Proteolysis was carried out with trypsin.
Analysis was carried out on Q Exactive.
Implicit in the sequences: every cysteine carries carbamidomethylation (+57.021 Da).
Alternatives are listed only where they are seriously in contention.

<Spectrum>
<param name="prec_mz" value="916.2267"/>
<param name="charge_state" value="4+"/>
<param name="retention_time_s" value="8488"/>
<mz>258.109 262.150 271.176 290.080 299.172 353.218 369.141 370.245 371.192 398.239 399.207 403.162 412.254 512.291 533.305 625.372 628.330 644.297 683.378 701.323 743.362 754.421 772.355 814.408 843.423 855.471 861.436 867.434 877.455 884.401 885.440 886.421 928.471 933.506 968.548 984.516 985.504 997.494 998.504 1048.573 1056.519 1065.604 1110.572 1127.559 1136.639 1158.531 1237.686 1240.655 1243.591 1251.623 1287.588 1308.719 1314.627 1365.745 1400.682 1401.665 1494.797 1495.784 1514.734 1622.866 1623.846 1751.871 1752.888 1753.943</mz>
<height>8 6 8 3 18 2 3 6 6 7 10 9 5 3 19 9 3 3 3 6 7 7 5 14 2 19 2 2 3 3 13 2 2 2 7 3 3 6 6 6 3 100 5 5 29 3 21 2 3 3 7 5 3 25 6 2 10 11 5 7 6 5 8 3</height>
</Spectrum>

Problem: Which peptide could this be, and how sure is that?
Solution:
#1 VAAGVLCELAADKEGAELIEQEGATAPLTELLHSR (almost certain, 99%)

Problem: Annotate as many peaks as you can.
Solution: [(258.109, "internal-EQ"), (262.150, "y2"), (271.176, "a4"), (290.080, "internal-CE"), (299.172, "b4"), (370.245, "a5"), (371.192, "internal-IEQ"), (398.239, "b5"), (399.207, "y3"), (403.162, "internal-LCE"), (512.291, "y4"), (533.305, "y9++"), (625.372, "y5"), (683.378, "y13++"), (754.421, "y6"), (855.471, "y7"), (867.434, "y16-H2O++"), (968.548, "y8"), (984.516, "b10"), (1048.573, "y9-NH3"), (1065.604, "y9"), (1136.639, "y10"), (1237.686, "y11"), (1308.719, "y12"), (1365.745, "y13"), (1494.797, "y14"), (1622.866, "y15"), (1623.846, "b32-NH3++"), (1751.871, "y16"), (1752.888, "y16 isotope")]

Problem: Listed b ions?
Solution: b4, b5 and b10.